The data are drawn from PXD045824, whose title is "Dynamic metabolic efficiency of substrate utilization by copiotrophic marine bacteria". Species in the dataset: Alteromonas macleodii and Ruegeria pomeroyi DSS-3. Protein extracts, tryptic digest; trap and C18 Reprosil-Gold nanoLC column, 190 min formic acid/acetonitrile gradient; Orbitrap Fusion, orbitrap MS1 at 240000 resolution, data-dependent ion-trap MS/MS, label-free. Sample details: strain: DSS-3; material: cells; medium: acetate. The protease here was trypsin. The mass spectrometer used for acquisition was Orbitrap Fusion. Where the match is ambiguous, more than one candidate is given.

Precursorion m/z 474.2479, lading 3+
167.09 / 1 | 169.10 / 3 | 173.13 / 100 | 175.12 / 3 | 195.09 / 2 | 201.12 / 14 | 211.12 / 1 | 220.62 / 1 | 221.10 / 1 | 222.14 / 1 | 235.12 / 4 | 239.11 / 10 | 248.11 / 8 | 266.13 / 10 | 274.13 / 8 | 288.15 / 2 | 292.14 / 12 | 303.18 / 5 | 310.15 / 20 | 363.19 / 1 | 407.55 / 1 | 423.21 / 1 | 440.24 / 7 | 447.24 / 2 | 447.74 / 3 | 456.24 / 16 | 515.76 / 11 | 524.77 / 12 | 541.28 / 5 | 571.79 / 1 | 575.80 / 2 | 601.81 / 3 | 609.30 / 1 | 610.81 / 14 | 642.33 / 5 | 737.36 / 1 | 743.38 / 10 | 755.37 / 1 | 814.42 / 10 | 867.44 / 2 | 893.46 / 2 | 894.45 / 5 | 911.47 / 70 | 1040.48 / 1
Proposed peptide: SIATHPATTTHQR
Assignment confidence: secure
Calculated monoisotopic mass: 1419.7219 Da
Mass error: -0.0 ppm
Matched intensity: 92%
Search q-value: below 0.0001
Protein's organism: Ruegeria pomeroyi
Residues whose order the peaks leave open: S1-I2, A3-T4
What each peak is: 169.10 (internal-PA), 173.13 (a2), 175.12 (y1), 201.12 (b2), 211.12 (internal-TH-CO), 220.62 (y3^2+), 221.10 (internal-TH-H2O), 235.12 (internal-HP), 239.11 (internal-TH), 266.13 (internal-HQ), 292.14 (internal-ATH-H2O), 303.18 (y2), 310.15 (internal-ATH), 363.19 (y6-H2O^2+), 407.55 (y11^3+), 423.21 (y3-NH3), 440.24 (y3), 447.24 (y8-H2O^2+), 456.24 (y8^2+), 515.76 (y9-H2O^2+), 524.77 (y9^2+), 541.28 (y4), 601.81 (y11-H2O^2+), 609.30 (internal-PATTTH), 610.81 (y11^2+), 642.33 (y5), 743.38 (y6), 814.42 (y7), 893.46 (y8-H2O), 894.45 (y8-NH3), 911.47 (y8)